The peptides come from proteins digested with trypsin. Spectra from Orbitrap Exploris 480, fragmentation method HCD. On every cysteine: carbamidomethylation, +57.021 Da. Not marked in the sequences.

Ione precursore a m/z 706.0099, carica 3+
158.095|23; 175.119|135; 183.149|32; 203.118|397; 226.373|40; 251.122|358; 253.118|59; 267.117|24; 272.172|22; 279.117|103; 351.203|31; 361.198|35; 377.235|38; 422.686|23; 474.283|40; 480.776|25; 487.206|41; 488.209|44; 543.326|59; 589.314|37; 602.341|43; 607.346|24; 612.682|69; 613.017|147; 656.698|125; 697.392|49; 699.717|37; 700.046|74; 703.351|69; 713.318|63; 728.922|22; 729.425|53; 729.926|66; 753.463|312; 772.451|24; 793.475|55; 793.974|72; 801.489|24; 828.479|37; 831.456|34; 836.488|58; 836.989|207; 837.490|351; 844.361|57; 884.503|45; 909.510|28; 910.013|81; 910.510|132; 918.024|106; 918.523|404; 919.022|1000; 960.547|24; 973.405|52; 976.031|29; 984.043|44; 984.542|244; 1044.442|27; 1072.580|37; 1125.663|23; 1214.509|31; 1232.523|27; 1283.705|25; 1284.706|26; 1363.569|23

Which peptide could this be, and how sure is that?
1) SREDPAGMEASTMPISALPR, 99%

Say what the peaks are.
175.119: y1
272.172: y2
377.235: y7(2+)
422.686: b8(2+)
487.206: b9(2+)
488.209: b4
543.326: y5
713.318: b7
753.463: y7
844.361: b8
884.503: y8
973.405: b9
1044.442: b10
1072.580: y10
1214.509: b12-H2O
1232.523: b12
1363.569: b13

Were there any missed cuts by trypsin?
Total missed: 1 (after R2).